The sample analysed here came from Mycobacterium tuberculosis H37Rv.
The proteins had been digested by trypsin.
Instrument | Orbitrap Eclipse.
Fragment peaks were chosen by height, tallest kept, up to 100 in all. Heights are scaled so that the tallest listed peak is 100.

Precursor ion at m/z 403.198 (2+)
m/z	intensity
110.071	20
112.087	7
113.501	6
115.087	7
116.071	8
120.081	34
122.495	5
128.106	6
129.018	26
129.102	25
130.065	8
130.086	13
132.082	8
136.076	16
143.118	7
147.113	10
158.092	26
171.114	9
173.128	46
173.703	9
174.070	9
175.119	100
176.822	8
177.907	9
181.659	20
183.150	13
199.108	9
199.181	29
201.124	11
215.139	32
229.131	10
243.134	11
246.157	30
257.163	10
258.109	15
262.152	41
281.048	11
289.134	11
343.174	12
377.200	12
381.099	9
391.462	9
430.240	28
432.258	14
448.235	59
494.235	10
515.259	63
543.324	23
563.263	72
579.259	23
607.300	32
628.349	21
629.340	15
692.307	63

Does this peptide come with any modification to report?
Negative.

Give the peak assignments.
175.119 (y1 +R); 377.200 (y3 +AM); 448.235 (y4 +A); 563.263 (y5 +D); 692.307 (y6 +E); 243.134 (b2 +IE); 158.092 (y1-NH3); 289.134 (y2-NH3); 215.139 (a2); 258.109 (internal DAA); 112.087 (imm. R-NH3)

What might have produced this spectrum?
IEDAAMR
Posterior probability: 0.99

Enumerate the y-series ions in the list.
y1, y3, y4, y5 and y6.

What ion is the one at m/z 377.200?
The ion observed at m/z 377.200 is y3. It represents the last 3 residues (AMR), charge 1+.

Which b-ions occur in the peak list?
b2.

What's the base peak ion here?
The identity of the m/z 175.119 peak is y1: the last residue (R), charge 1+.